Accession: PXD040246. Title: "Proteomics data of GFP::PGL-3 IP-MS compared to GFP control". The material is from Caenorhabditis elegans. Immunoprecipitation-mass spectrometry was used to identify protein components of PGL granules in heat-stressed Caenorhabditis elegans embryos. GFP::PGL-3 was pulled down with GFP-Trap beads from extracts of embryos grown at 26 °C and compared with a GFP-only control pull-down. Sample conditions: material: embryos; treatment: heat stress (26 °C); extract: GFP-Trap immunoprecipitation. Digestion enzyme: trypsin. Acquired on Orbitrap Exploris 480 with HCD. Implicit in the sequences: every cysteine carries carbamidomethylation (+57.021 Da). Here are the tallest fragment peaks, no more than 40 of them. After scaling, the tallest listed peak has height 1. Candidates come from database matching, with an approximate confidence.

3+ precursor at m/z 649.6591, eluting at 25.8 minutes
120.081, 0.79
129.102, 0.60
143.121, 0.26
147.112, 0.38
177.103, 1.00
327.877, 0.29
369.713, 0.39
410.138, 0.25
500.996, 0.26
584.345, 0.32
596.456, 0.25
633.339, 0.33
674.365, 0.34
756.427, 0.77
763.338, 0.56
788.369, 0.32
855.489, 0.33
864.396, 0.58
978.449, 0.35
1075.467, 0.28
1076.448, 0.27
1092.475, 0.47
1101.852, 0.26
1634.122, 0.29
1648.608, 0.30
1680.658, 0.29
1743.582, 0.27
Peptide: KNDIITAVNNTNCENVK
Probability: 0.90
Other possibilities: n/a
Molecular formula: C79H135N25O30S | Precursor mass error: +1.4 ppm | Share of listed intensity explained: 47% | Backbone bonds with an ion: 7 of 16 | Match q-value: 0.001 | Residues whose order the peaks leave open: K1-I5, T6-A7, N12-V16
Peaks accounted for:
129.102: y1-H2O
147.112: y1
369.713: b7-H2O^2
584.345: b5
756.427: b7
763.338: y6
855.489: b8
864.396: y7
978.449: y8
1075.467: y9-NH3
1092.475: y9